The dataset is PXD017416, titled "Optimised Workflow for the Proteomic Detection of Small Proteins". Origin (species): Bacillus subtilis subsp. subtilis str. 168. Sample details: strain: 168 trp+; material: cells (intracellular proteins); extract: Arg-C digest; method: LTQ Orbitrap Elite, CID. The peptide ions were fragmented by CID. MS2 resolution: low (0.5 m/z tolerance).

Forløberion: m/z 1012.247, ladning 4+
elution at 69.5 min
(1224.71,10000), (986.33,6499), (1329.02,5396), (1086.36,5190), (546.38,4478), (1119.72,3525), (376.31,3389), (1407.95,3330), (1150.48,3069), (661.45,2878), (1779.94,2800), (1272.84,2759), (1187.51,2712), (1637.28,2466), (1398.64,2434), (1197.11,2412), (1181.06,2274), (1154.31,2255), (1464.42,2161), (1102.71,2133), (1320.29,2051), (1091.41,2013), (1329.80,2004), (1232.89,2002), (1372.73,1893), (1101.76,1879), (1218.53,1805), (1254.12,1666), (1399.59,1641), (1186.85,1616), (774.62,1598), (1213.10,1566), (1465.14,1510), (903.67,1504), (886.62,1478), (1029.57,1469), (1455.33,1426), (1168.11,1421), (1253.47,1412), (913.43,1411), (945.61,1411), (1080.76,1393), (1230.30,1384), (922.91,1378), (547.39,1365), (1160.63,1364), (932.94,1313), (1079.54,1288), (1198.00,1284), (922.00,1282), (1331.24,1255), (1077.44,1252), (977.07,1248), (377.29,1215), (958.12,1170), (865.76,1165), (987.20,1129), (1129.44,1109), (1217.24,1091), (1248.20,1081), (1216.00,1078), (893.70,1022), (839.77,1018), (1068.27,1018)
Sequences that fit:
#1 ELVVQ[Deamidated]AGNTGTQDKATDLQSIQDEISALTDEIDGISNR - 0.35
#2 ELVVQAGN[Deamidated]TGTQDKATDLQSIQDEISALTDEIDGISNR - 0.30
#3 ELVVQAGNTGTQ[Deamidated]DKATDLQSIQDEISALTDEIDGISNR - 0.15
#4 anything else - 0.20
Too few site-determining ions to place the modification firmly.
Precursor neutral mass: 4044.959 Da
Peak assignments, assuming the first:
(1224.71,10000) "?", (986.33,6499) "b19²⁺", (1329.02,5396) "b25²⁺", (1086.36,5190) "b21²⁺", (546.38,4478) "y5", (1119.72,3525) "y10", (376.31,3389) "y3", (1407.95,3330) "b27²⁺", (1150.48,3069) "b22²⁺", (661.45,2878) "y6", (1779.94,2800) "?", (1272.84,2759) "?", (1187.51,2712) "?", (1637.28,2466) "b31²⁺", (1398.64,2434) "?", (1197.11,2412) "?", (1181.06,2274) "?", (1154.31,2255) "?", (1464.42,2161) "b28²⁺", (1102.71,2133) "y20²⁺", (1320.29,2051) "?", (1091.41,2013) "?", (1329.80,2004) "?", (1232.89,2002) "?", (1372.73,1893) "?", (1101.76,1879) "?", (1218.53,1805) "?", (1254.12,1666) "?", (1399.59,1641) "?", (1186.85,1616) "?", (774.62,1598) "y7", (1213.10,1566) "?", (1465.14,1510) "?", (903.67,1504) "y8", (886.62,1478) "?", (1029.57,1469) "b20²⁺ or y19-H2O²⁺", (1455.33,1426) "b28-H2O²⁺", (1168.11,1421) "?", (1253.47,1412) "?", (913.43,1411) "?", (945.61,1411) "?", (1080.76,1393) "?", (1230.30,1384) "?", (922.91,1378) "?", (547.39,1365) "y5 M+1", (1160.63,1364) "?", (932.94,1313) "?", (1079.54,1288) "?", (1198.00,1284) "?", (922.00,1282) "b18²⁺", (1331.24,1255) "?", (1077.44,1252) "?", (977.07,1248) "b19-H2O²⁺", (377.29,1215) "y3 M+1", (958.12,1170) "?", (865.76,1165) "b17²⁺", (987.20,1129) "?", (1129.44,1109) "?", (1217.24,1091) "?", (1248.20,1081) "?", (1216.00,1078) "?", (893.70,1022) "?", (839.77,1018) "?", (1068.27,1018) "?"